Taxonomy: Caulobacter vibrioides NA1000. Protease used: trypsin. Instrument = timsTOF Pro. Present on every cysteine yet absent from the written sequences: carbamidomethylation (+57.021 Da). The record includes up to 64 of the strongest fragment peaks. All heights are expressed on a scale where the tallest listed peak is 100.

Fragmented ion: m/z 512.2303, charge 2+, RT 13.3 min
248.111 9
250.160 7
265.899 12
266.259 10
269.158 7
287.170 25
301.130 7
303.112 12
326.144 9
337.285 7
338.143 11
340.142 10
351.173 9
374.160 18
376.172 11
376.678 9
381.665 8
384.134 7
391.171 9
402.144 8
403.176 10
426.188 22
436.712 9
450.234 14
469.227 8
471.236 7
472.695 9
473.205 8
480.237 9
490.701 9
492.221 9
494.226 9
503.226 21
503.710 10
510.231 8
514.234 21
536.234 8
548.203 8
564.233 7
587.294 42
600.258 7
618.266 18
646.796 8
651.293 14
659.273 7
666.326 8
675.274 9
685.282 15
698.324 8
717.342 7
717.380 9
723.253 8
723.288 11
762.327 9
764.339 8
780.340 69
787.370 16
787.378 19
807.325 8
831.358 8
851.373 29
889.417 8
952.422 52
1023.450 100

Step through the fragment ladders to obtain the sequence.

The precursor ion (m/z 512.2303, charge 2+) has a neutral mass of 1022.446 Da.

From the C-terminus, the y series, with water plus one proton (19.018) as its origin:
y ion 351.173: +332.155 = a stretch of undetermined residues
y ion 514.234: +163.061 = Y
y ion 651.293: +137.059 = H
y ion 780.340: +129.047 = E
y ion 851.373: +71.033 = A
y ion 952.422: +101.049 = T
Spacing between the final y ion and MH+: 71.03 = A

From these steps alone: ATAEHY{332.155}.

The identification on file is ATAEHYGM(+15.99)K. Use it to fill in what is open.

332.155: GM(+15.99)K, 332.152 by calculation
The whole peptide comes to 1022.449 Da, against 1022.446 measured.

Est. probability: 0.99
Peak labels:
y3-CH4SO	287.170
y3	351.173
y6-H2O^2+	381.665
y7^2+	426.188
y4-CH4SO	450.234
precursor-CH4SO^2+	480.237
b5-H2O	492.221
precursor-H2O^2+	503.226
b5	510.231
y4	514.234
y5-CH4SO	587.294
y5	651.293
y6-H2O	762.327
y6	780.340
y7-CH4SO	787.378
y7	851.373
y8	952.422